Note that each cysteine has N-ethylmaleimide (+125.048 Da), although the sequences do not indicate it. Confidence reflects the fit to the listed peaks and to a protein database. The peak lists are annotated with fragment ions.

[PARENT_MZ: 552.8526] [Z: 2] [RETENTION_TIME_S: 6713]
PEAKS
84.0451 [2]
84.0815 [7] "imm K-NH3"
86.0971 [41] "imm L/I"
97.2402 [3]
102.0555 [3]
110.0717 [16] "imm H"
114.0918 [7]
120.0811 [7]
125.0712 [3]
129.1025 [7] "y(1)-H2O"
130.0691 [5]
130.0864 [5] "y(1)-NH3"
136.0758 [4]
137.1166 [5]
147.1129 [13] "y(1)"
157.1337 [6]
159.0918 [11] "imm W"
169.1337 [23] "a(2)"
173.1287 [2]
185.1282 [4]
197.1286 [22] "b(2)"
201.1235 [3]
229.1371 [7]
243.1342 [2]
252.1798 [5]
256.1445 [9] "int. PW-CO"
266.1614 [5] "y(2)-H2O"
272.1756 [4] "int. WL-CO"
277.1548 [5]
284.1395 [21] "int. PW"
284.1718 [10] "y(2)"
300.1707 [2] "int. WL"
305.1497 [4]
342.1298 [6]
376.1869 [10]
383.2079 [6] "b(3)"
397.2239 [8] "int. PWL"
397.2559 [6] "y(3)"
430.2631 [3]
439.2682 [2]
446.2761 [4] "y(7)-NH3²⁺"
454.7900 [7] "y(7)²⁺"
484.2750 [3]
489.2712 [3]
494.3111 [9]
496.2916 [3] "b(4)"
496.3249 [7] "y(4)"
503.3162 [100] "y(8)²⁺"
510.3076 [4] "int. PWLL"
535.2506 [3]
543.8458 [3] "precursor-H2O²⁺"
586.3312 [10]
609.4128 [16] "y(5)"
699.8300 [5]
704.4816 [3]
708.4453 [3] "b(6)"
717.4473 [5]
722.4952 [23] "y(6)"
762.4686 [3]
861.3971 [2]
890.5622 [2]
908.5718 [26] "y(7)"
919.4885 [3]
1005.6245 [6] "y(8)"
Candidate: VPWLLVLHK, 99%
Modifications: none
Formula: C56H89N13O10
Bond coverage: 8 of 8
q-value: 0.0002
Protein's organism: Drosophila melanogaster
Observed mass: 1103.691 Da

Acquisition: Sample origin: Drosophila melanogaster. The proteins had been digested by trypsin. Acquired on Q Exactive Plus with HCD.